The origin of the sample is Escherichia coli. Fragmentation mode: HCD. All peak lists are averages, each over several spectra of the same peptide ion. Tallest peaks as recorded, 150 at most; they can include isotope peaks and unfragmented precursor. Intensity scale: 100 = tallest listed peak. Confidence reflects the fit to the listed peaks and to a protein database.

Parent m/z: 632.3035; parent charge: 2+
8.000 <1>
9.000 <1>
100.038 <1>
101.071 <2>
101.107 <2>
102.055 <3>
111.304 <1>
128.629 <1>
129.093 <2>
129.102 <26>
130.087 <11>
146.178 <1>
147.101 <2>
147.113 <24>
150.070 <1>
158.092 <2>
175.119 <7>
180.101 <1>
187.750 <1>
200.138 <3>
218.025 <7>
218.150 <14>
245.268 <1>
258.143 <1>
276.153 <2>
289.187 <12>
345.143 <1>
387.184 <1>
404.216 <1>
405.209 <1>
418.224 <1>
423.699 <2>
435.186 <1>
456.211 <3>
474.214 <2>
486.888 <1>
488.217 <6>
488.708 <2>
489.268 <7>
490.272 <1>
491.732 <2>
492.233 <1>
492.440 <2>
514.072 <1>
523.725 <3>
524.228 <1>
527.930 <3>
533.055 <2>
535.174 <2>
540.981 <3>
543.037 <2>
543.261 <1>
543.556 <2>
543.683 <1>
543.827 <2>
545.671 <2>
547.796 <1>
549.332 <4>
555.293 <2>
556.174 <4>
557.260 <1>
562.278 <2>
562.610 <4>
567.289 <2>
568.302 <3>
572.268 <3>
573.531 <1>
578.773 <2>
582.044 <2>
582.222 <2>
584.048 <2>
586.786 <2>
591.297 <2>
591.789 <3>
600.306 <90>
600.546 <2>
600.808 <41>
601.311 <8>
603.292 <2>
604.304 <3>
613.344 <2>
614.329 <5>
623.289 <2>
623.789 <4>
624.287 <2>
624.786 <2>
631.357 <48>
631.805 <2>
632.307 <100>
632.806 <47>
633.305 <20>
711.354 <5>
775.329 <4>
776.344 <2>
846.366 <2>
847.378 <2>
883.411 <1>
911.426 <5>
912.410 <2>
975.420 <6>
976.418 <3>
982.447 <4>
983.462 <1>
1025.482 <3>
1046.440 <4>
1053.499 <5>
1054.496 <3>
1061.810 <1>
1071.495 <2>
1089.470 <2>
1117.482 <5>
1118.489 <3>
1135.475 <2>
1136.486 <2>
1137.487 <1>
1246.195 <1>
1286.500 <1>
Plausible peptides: {"IM(ox)RGEGDAEAAK": "very high, 99%"}
Modified residues: oxidation on M2
Bond coverage: 7 of 11
From protein: Modulator of FtsH protease HflC (hflC, P0ABC3)
Residues: 270-281
Order taken from the database: I1-E5
Identified fragments: 147.11 [y1], 218.15 [y2], 289.19 [y3], 418.22 [y4], 489.27 [y5], 604.30 [y6], 603.29 [b5], 775.33 [b7], 846.37 [b8], 423.70 [b8 2+], 975.42 [b9], 488.22 [b9 2+], 1046.44 [b10], 523.73 [b10 2+], 1117.48 [b11], 129.10 [y1-H2O], 130.09 [y1-NH3], 200.14 [y2-H2O], 387.18 [y8-NH3 2+], 911.43 [b9-CH4SO], 982.45 [b10-CH4SO], 1053.50 [b11-CH4SO], 600.31 [parent-CH4SO 2+], 623.29 [parent-H2O 2+], 623.79 [parent-NH3 2+], 632.31 [parent 2+], 101.11 [imm K], 102.06 [imm E], 490.27 [y5 M+1], 524.23 [b10 2+ M+1], 600.81 [parent-CH4SO 2+ M+1], 601.31 [parent-CH4SO 2+ M+2], 624.29 [parent-NH3 2+ M+1], 624.79 [parent-NH3 2+ M+2], 632.81 [parent 2+ M+1], 633.31 [parent 2+ M+2], 776.34 [b7 M+1], 847.38 [b8 M+1], 976.42 [b9 M+1], 983.46 [b10-CH4SO M+1], 1054.50 [b11-CH4SO M+1], 1118.49 [b11 M+1]